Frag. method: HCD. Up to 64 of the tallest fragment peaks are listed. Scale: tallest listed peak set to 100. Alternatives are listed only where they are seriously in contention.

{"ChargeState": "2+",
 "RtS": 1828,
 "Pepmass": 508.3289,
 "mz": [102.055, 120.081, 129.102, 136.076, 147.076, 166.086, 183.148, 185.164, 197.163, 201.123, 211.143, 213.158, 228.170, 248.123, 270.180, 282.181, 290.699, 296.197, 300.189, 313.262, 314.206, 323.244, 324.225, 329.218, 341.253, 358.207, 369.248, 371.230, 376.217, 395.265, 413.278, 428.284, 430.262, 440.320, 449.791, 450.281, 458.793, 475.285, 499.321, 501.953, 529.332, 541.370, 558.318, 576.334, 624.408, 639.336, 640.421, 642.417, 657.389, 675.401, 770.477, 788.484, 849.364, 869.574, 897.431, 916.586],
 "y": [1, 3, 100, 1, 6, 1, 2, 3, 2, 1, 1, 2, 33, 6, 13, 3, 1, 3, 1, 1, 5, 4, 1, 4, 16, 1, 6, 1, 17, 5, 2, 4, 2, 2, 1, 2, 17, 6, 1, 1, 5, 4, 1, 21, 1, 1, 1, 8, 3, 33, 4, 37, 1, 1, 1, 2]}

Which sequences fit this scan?
- VKIVTVKTQ | 99%

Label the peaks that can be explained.
  147.076 y(1)
  248.123 y(2)
  376.217 y(3)
  475.285 y(4)
  576.334 y(5)
  675.401 y(6)
  788.484 y(7)
  916.586 y(8)
  458.793 y(8)^2
  228.170 b(2)
  341.253 b(3)
  440.320 b(4)
  541.370 b(5)
  869.574 b(8)
  358.207 y(3)-H2O
  558.318 y(5)-H2O
  657.389 y(6)-H2O
  770.477 y(7)-H2O
  449.791 y(8)-H2O^2
  450.281 y(8)-NH3^2
  211.143 b(2)-NH3
  323.244 b(3)-H2O
  324.225 b(3)-NH3
  313.262 a(3)
  499.321 p-H2O^2
  185.164 internal-IV-CO
  201.123 internal-VT
  213.158 internal-IV
  282.181 internal-VTV-H2O
  296.197 internal-IVT-H2O
  300.189 internal-VTV
  314.206 internal-IVT
  329.218 internal-TVK
  428.284 internal-VTVK
  430.262 internal-TVKT

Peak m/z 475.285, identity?
The peak at m/z 475.285 comes from y(4), that is, the last 4 residues (VKTQ), charge 1+.

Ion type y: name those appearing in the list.
y1, y2, y3, y4, y5, y6, y7 and y8.

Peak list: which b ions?
b2, b3, b4, b5 and b8.

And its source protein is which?
Phosphoglucomutase-1 (PGM1, P36871), residues 2 to 10.